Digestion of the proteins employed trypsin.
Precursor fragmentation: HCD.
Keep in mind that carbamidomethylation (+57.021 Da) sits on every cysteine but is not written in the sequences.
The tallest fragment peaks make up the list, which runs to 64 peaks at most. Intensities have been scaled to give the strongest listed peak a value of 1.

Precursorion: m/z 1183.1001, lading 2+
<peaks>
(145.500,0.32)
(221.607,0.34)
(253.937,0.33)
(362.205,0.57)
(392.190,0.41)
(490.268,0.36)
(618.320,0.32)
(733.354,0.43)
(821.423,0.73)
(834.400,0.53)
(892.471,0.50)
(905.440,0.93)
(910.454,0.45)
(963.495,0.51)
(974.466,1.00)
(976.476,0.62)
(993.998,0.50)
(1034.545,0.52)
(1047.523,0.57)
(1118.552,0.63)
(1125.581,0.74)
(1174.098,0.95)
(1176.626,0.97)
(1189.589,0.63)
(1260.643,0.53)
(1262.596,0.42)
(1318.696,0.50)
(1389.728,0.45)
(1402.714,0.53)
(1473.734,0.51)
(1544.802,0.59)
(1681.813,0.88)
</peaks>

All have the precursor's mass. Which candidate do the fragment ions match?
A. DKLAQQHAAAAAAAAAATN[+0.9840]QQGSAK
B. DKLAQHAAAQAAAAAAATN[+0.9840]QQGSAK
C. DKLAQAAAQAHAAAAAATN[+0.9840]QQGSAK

Best fit: A
Matched b and y fragment ions: 21 for A, 15 for B and 14 for C.

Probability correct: 90%
Alternatives: DKLAQQHAAAAAAAAAATNQ[+0.9840]QGSAK (5%)
Annotation (best match):
| m/z | ion |
|---|---|
| 362.21 | y4+ |
| 490.27 | y5+ |
| 618.32 | y6+ |
| 733.35 | y7+ |
| 834.40 | y8+ |
| 905.44 | y9+ |
| 976.48 | y10+ |
| 1047.52 | y11+ |
| 1118.55 | y12+ |
| 1189.59 | y13+ |
| 1260.64 | y14+ |
| 1402.71 | y16+ |
| 1473.73 | y17+ |
| 1544.80 | y18+ |
| 1681.81 | y19+ |
| 1125.58 | y24++ |
| 821.42 | b7+ |
| 892.47 | b8+ |
| 963.50 | b9+ |
| 1034.55 | b10+ |
| 1176.63 | b12+ |
| 1318.70 | b14+ |
| 1389.73 | b15+ |
| 994.00 | b21-NH3++ |
| 1174.10 | prec-H2O++ |